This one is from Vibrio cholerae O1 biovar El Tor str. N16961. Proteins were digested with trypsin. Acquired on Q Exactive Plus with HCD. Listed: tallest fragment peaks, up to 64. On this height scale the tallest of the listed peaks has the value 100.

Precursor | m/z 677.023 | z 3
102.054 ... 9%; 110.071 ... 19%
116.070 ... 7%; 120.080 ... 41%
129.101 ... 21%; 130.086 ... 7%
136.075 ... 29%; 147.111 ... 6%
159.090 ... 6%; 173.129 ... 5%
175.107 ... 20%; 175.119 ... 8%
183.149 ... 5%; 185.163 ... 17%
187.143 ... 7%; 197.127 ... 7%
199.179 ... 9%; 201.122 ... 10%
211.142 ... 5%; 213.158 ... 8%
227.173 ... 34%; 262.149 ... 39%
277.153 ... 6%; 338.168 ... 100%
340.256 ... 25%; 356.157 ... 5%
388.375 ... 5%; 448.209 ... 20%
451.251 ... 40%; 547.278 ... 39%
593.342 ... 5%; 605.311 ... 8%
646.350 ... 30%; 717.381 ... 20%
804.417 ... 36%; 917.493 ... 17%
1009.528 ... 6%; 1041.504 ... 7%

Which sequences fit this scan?
1) IVAEVNEAASGALSAVVADSR - 0.99

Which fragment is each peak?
{"imm E": 102.05, "y1": 175.12, "a2": 185.16, "b2": 213.16, "y2": 262.15, "y4": 448.21, "y5": 547.28, "y6": 646.35, "y7": 717.38, "y8": 804.42, "y9": 917.49, "b11": 1041.50}

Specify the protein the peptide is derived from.
Large ribosomal subunit protein uL10 (rplJ, Q9KV32), residues 11 to 31.

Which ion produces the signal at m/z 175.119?
You are looking at y1 at m/z 175.119, which corresponds to the last residue (R), charge 1+.

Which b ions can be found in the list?
b2 and b11.